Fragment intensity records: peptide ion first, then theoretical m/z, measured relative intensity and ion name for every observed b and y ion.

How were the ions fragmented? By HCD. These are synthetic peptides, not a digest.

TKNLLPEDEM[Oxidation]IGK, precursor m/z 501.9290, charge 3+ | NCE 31
-----
147.113=8 (y1)
204.134=16 (y2)
229.142=2 (b4++)
230.150=12 (b2)
285.684=2 (b5++)
317.218=9 (y3)
334.211=2 (b6++)
344.193=12 (b3)
457.277=73 (b4)
464.254=9 (y4)
467.713=100 (y8++)
570.361=29 (b5)
593.296=13 (y5)
594.284=2 (b10++)
701.866=1 (y12++)
708.323=39 (y6)
837.366=31 (y7)
934.419=75 (y8)
-----

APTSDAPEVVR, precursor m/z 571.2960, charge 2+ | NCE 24
-----
169.097=32 (b2)
175.119=17 (y1)
270.145=20 (b3)
472.204=22 (b5)
487.251=15 (y9++)
535.777=100 (y10++)
543.241=12 (b6)
599.351=38 (y5)
670.388=26 (y6)
785.415=39 (y7)
872.447=40 (y8)
973.495=58 (y9)
-----

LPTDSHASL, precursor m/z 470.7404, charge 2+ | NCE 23
-----
132.102=2 (y1)
211.144=8 (b2)
219.134=6 (y2)
290.171=1 (y3)
312.192=1 (b3)
326.158=2 (b6++)
361.677=5 (b7++)
365.672=2 (y7++)
405.193=21 (b8++)
414.198=100 (y8++)
427.219=2 (b4)
514.262=2 (y5)
629.289=3 (y6)
651.310=2 (b6)
722.347=4 (b7)
730.337=17 (y7)
809.379=2 (b8)
827.389=15 (y8)
-----

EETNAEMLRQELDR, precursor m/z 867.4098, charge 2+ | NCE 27
-----
175.119=100 (y1)
403.230=24 (y3)
530.782=28 (y8++)
532.273=3 (y4)
630.822=10 (y10++)
660.331=12 (y5)
738.367=77 (y12++)
802.888=56 (y13++)
1074.488=5 (b9)
1331.590=13 (b11)
1559.701=41 (b13)
-----

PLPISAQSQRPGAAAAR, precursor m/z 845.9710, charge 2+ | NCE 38
-----
175.119=57 (y1)
211.144=70 (b2)
246.156=3 (y2)
308.197=11 (b3)
317.193=3 (y3)
388.230=7 (y4)
459.267=3 (y5)
516.289=4 (y6)
592.318=6 (y12++)
613.342=63 (y7)
635.834=4 (y13++)
740.903=100 (y15++)
797.445=21 (y16++)
1270.661=3 (y13)
1445.786=5 (b15)
1480.798=6 (y15)
1516.823=5 (b16)
-----

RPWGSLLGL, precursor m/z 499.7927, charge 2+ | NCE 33
-----
132.102=48 (y1)
189.123=65 (y2)
254.161=7 (b2)
302.207=5 (y3)
349.193=2 (b6++)
405.735=3 (b7++)
434.245=2 (b8++)
440.240=4 (b3)
584.294=21 (b5)
697.378=100 (b6)
810.462=69 (b7)
867.484=49 (b8)
-----

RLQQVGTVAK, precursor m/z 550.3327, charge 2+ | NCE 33
-----
147.113=71 (y1)
218.150=99 (y2)
270.192=3 (b2)
313.193=13 (b5++)
317.218=17 (y3)
341.703=14 (b6++)
392.227=23 (b7++)
398.251=10 (b3)
418.266=5 (y4)
441.761=2 (b8++)
475.287=14 (y5)
477.280=1 (b9++)
526.310=32 (b4)
574.356=5 (y6)
625.378=26 (b5)
682.399=33 (b6)
702.414=2 (y7)
783.447=100 (b7)
830.473=1 (y8)
882.516=86 (b8)
943.557=3 (y9)
953.553=65 (b9)
-----

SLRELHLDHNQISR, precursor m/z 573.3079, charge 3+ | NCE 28
-----
175.119=23 (y1)
201.123=4 (b2)
262.151=10 (y2)
357.224=6 (b3)
368.709=71 (b6++)
375.235=15 (y3)
377.701=94 (y6++)
425.251=21 (b7++)
435.215=32 (y7++)
482.764=100 (b8++)
486.267=21 (b4)
491.757=48 (y8++)
503.294=29 (y4)
551.294=35 (b9++)
560.286=18 (y9++)
599.351=23 (b5)
608.315=29 (b10++)
616.828=19 (y10++)
617.337=79 (y5)
672.344=22 (b11++)
681.350=6 (y11++)
728.886=6 (b12++)
736.410=44 (b6)
754.395=45 (y6)
759.400=2 (y12++)
772.402=6 (b13++)
849.494=12 (b7)
869.422=34 (y7)
964.521=31 (b8)
982.506=12 (y8)
-----

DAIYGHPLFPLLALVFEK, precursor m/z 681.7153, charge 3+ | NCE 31
-----
147.113=57 (y1)
187.071=39 (b2)
276.155=23 (y2)
300.155=25 (b3)
410.252=7 (y7++)
423.224=55 (y3)
515.321=31 (y9++)
522.292=38 (y4)
556.282=15 (b10++)
635.376=45 (y5)
657.299=27 (b6)
693.923=7 (y12++)
706.413=86 (y6)
762.453=8 (y13++)
819.497=97 (y7)
867.436=37 (b8)
872.495=34 (y15++)
929.037=14 (y16++)
932.582=29 (y8)
1014.504=100 (b9)
1029.634=42 (y9)
1176.703=10 (y10)
1224.641=27 (b11)
1386.839=52 (y12)
-----

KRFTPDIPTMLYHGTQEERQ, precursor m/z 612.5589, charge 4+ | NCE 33
-----
147.076=17 (y1)
267.163=1 (b4++)
285.203=2 (b2)
303.178=6 (y2)
315.690=4 (b5++)
373.203=100 (b6++)
424.199=1 (y7++)
429.745=38 (b7++)
432.220=12 (y3)
478.272=2 (b8++)
492.728=26 (y8++)
528.795=2 (b9++)
530.584=64 (y13+++)
533.319=8 (b4)
561.263=7 (y4)
568.279=1 (y14+++)
574.260=15 (y9++)
594.316=1 (b10++)
630.372=1 (b5)
630.802=15 (y10++)
650.858=1 (b11++)
689.321=5 (y5)
696.322=31 (y11++)
745.399=95 (b6)
746.846=44 (y12++)
790.369=7 (y6)
795.372=88 (y13++)
847.390=33 (y7)
851.914=3 (y14++)
858.483=29 (b7)
909.428=1 (y15++)
984.449=18 (y8)
1147.513=8 (y9)
1260.597=1 (y10)
-----